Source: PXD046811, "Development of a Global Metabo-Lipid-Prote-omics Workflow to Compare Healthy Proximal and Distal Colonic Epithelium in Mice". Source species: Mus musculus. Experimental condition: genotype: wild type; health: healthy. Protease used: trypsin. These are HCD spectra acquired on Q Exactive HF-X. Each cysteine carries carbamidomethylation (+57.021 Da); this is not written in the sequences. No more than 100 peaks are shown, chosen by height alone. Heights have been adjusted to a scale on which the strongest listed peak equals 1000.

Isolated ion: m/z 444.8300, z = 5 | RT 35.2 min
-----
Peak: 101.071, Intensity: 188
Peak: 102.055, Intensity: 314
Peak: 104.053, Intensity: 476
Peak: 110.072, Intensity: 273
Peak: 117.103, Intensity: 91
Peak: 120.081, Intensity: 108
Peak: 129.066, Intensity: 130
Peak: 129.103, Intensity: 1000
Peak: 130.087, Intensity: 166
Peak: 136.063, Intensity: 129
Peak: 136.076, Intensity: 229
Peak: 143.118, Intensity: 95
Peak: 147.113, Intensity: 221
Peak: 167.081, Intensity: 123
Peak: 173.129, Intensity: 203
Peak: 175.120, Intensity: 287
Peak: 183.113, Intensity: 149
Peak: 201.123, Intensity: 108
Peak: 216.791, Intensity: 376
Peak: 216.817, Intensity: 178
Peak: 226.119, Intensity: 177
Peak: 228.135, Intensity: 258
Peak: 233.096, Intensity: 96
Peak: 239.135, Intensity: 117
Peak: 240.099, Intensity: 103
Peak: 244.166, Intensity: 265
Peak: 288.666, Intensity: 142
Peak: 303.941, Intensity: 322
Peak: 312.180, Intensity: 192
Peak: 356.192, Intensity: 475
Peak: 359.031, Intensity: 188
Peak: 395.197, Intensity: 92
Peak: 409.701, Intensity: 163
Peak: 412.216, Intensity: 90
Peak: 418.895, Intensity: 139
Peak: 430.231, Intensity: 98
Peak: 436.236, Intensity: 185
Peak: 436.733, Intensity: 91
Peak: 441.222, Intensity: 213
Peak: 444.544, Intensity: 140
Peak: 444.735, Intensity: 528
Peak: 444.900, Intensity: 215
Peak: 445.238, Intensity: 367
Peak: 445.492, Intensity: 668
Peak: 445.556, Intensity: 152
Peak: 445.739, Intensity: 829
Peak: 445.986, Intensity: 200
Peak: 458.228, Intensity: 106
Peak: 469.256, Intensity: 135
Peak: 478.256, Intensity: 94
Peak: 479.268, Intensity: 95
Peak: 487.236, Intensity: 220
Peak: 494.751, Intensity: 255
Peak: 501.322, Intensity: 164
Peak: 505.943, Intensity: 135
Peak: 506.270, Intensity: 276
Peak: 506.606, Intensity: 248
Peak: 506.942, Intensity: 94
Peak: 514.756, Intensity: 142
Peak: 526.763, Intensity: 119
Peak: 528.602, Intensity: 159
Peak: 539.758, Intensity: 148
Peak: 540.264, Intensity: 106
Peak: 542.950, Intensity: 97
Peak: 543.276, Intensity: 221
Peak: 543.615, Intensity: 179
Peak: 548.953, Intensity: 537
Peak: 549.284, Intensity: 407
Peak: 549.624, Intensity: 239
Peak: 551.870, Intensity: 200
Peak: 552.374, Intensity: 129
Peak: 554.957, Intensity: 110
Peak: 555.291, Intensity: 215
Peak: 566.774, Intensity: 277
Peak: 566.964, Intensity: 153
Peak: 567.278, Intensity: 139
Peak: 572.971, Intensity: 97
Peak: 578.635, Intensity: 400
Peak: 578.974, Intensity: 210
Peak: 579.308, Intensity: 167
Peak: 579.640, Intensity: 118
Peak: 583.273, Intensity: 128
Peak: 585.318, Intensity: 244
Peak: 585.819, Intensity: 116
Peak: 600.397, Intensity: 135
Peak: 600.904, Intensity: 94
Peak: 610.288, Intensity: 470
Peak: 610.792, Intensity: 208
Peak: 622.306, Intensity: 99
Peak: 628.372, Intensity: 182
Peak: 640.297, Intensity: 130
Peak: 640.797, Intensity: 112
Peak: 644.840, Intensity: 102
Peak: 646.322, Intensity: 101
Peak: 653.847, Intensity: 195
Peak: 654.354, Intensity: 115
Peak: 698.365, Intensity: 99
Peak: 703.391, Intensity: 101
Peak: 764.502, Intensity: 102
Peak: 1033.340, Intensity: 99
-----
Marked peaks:
104.053 → imm. M
356.192 → b_3
578.635 → y_14+++
102.055 → imm. E
175.120 → y_1
110.072 → imm. H
228.135 → b_2
585.318 → y_9++
487.236 → b_4
555.291 → y_13+++ isotope
441.222 → y_3
578.974 → y_14+++ isotope
653.847 → y_10++
312.180 → y_2
101.071 → imm. Q
436.236 → y_10+++
579.308 → y_14+++ 2nd isotope
469.256 → y_11+++
579.640 → y_14+++ 3rd isotope
585.819 → y_9++ isotope
654.354 → y_10++ isotope
554.957 → y_13+++
644.840 → y_10-H2O++
703.391 → y_11++
698.365 → y_5
622.306 → y_15+++
478.256 → y_7++
Putative peptide: VQQMAEQVHTLKEEKEHR
Estimated probability: 0.99
Modified residues: none | Calculated mass: 2219.1117 Da | Intensity explained: 27% | Bonds covered: 12 of 17 | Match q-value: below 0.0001 | From protein: Golgin subfamily A member 2 (Golga2, Q921M4) | Location: 411-428 | Taxon: Mus musculus | Measured neutral mass: 2219.114 Da